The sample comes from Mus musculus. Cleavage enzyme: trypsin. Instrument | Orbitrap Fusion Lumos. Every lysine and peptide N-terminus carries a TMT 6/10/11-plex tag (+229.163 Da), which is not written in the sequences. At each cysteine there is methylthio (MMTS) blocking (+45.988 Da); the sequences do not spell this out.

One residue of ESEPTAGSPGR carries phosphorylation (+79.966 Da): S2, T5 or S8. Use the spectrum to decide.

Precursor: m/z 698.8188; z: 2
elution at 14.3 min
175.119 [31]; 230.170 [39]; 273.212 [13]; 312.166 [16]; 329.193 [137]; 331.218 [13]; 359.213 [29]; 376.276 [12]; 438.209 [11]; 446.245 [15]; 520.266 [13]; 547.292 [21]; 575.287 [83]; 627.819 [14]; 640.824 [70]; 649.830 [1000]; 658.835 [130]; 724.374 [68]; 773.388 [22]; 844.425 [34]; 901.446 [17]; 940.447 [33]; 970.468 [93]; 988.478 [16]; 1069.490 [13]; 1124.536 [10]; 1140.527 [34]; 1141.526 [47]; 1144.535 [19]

The residue carrying it is S8: ESEPTAGS(ph)PGR. Ion evidence (b5 at 773.388, b6 at 844.425 and b7 at 901.446) fits S8, not T5. The assignment to S8 agrees with b3 at 575.287, b5 at 773.388 and b6 at 844.425, while the assignment to S2 does not.

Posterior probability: 99%
Fragment ions:
649.83: precursor-H3PO4++
329.19: y3
970.47: b8-H3PO4
575.29: b3
724.37: y8-H3PO4
230.17: cleaved tag
844.43: b6
940.45: y10-H3PO4
175.12: y1
359.21: b1
773.39: b5
547.29: a3
901.45: b7
312.17: y3-NH3
446.25: b2
331.22: a1
1124.54: b10-H3PO4